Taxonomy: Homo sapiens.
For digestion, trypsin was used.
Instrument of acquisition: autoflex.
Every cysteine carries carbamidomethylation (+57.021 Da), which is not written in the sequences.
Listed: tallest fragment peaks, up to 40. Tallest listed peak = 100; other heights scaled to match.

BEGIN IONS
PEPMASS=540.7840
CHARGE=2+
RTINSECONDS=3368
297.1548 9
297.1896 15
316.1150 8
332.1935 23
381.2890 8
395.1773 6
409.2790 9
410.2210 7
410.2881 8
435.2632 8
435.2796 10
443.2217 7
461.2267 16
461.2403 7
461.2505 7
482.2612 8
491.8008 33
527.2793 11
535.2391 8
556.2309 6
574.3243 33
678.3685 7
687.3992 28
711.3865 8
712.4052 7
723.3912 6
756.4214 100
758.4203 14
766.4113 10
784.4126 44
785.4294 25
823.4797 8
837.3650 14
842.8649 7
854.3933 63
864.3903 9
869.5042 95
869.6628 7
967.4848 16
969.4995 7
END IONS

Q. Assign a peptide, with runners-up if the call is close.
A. ILS(+79.97)LLEGQK
Conf.: near certain
Other possibilities: none

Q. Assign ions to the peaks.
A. 332.1935 (y3); 409.2790 (b4-H3PO4); 435.2632 (y8-H3PO4^2); 443.2217 (y4-H2O); 461.2403 (y4); 491.8008 (precursor-H3PO4^2); 574.3243 (y5); 687.3992 (y6); 756.4214 (y7-H3PO4); 837.3650 (y7-NH3); 854.3933 (y7); 869.5042 (y8-H3PO4); 967.4848 (y8)

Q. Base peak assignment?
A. Identity of m/z 756.4214: y7-H3PO4 - the last 7 residues (SLLEGQK), charge 1+ after loss of phosphoric acid.

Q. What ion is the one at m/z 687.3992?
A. At m/z 687.3992: y6, corresponding to the last 6 residues (LLEGQK), charge 1+.